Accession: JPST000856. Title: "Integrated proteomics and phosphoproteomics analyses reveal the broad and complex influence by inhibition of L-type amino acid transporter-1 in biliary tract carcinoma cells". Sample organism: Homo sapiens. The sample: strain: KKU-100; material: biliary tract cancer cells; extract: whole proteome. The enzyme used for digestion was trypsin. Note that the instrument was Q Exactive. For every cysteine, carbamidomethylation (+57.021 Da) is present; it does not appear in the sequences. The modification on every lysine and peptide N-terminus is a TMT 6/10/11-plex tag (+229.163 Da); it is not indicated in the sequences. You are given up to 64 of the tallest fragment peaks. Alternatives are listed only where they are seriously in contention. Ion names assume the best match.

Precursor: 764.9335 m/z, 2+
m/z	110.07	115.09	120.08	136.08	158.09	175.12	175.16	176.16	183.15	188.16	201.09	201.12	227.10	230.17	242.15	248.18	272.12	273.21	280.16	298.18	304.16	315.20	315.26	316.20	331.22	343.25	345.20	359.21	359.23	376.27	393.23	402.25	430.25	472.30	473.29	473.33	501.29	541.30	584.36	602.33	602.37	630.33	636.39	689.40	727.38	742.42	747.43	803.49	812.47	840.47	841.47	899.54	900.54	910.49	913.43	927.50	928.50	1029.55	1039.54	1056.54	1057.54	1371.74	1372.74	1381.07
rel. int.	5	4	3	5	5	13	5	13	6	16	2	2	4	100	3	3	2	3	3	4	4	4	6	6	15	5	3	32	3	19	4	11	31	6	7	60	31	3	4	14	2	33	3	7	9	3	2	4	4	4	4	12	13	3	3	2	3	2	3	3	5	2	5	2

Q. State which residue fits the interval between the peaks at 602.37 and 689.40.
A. They sit 87.03 apart, and that matches serine (S) (residue mass 87.03).

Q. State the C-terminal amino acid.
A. That is lysine (K).

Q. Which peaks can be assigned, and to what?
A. 201.09 = AE internal, 201.12 = LS internal, 227.10 = EP internal, 230.17 = intact tag, 272.12 = AAE internal, 280.16 = PLS-H2O internal, 298.18 = PLS internal, 331.22 = a1, 359.21 = b1, 376.27 = y1, 393.23 = y5-NH3^2+, 402.25 = a2, 430.25 = b2, 473.29 = a3, 473.33 = y2, 501.29 = b3, 541.30 = y8-H2O^2+, 584.36 = y3-H2O, 602.33 = a4, 602.37 = y3, 630.33 = b4, 689.40 = y4, 727.38 = b5, 812.47 = a6, 840.47 = b6, 841.47 = b6 isotope, 899.54 = y6, 900.54 = y6 isotope, 927.50 = b7, 928.50 = b7 isotope, 1056.54 = b8

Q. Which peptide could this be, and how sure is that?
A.
#1 EAAEPLSEPK: almost certain

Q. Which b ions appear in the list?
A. b1, b2, b3, b4, b5, b6, b7 and b8.